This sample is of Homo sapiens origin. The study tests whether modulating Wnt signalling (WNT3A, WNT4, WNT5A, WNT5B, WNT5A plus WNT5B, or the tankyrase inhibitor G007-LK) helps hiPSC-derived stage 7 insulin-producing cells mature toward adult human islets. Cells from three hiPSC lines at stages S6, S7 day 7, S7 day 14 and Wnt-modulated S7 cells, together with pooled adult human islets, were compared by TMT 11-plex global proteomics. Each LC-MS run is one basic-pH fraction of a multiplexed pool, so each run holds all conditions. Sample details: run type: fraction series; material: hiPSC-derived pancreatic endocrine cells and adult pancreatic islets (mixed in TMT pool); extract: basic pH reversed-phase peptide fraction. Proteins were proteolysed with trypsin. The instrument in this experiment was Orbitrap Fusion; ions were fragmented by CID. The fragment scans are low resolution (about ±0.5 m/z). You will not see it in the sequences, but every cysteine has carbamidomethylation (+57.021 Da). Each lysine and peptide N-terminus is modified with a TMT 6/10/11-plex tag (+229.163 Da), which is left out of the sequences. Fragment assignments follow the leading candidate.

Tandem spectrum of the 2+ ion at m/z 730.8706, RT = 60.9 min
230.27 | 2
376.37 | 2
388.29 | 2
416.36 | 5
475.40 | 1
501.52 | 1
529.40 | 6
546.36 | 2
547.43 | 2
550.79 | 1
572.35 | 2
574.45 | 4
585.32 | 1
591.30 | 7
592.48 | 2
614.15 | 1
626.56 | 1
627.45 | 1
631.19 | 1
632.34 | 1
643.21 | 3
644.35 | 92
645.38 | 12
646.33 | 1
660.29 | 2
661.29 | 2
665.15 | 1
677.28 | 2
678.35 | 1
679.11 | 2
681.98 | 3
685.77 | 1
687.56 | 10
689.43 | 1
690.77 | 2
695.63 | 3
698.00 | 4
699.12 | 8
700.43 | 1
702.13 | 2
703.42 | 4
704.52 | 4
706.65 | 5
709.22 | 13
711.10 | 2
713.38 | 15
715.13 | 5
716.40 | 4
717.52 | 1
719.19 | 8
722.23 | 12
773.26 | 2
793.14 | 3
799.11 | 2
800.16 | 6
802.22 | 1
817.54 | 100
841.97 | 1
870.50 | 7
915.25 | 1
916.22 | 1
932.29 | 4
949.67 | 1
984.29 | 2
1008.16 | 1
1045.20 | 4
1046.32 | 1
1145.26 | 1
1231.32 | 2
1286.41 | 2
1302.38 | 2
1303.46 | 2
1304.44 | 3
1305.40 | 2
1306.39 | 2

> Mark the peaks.
591.30 = y5+, 817.54 = y7+, 932.29 = y8+, 416.36 = b1+, 529.40 = b2+, 644.35 = b3+, 870.50 = b5+, 703.42 = y6-NH3+, 713.38 = a4+, 722.23 = precursor-H2O++, 592.48 = y5+ isotope, 645.38 = b3+ isotope

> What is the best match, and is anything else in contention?
WLDPENSTNR
Probability correct: 0.99

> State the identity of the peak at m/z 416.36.
The peak at m/z 416.36 is b1+: the first residue (W), charge 1+.

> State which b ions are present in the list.
b1, b2, b3 and b5.

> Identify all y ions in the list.
y5, y7 and y8.

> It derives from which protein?
Protein ecdysoneless homolog (ECD, O95905), residues 128 to 137.